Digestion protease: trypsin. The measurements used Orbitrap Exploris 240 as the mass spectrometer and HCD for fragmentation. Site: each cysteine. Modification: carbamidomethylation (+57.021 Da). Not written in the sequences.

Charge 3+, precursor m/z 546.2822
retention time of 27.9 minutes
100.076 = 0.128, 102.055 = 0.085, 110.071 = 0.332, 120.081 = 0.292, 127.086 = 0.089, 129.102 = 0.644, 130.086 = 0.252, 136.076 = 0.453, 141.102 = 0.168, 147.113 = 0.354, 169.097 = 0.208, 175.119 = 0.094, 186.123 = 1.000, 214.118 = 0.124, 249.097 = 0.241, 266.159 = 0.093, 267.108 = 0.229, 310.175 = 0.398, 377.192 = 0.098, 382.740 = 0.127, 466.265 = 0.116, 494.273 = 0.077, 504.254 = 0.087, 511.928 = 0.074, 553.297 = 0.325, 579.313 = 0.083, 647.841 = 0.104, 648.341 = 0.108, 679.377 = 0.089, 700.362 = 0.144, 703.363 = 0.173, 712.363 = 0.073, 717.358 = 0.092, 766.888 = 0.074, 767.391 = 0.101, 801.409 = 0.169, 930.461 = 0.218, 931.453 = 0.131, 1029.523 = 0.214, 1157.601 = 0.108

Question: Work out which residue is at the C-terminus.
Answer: Lysine, K.

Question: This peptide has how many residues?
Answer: 14 residues.

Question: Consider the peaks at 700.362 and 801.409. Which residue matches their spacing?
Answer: Taking the difference yields 101.047, in agreement with threonine (T), residue mass 101.048.

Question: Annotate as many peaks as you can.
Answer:
- y1 +K, 147.113
- y2 +Y, 310.175
- y4 +GV, 466.265
- y5 +S, 553.297
- y6 +F, 700.362
- y7 +T, 801.409
- y8 +E, 930.461
- y9 +V, 1029.523
- y10++ +K, 579.313
- y11++ +H, 647.841
- y12++ +E, 712.363
- b2 +NV, 214.118
- y1-H2O, 129.102
- y1-NH3, 130.086
- y12-H2O++, 703.363
- a2, 186.123
- internal EH-H2O, 249.097
- internal HK, 266.159
- internal EH, 267.108
- internal VEHK, 494.273
- immonium E, 102.055
- immonium H, 110.071
- immonium F, 120.081
- immonium Y, 136.076
- y11++ isotope, 648.341

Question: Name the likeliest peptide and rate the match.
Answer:
1. NVEHKVETFSGVYK	99%

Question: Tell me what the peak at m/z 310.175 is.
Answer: The ion observed at m/z 310.175 is y2. It represents the last 2 residues (YK), charge 1+.

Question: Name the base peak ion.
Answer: That's a2 at m/z 186.123, in other words the first 2 residues (NV), charge 1+, minus CO.

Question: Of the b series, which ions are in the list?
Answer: b2.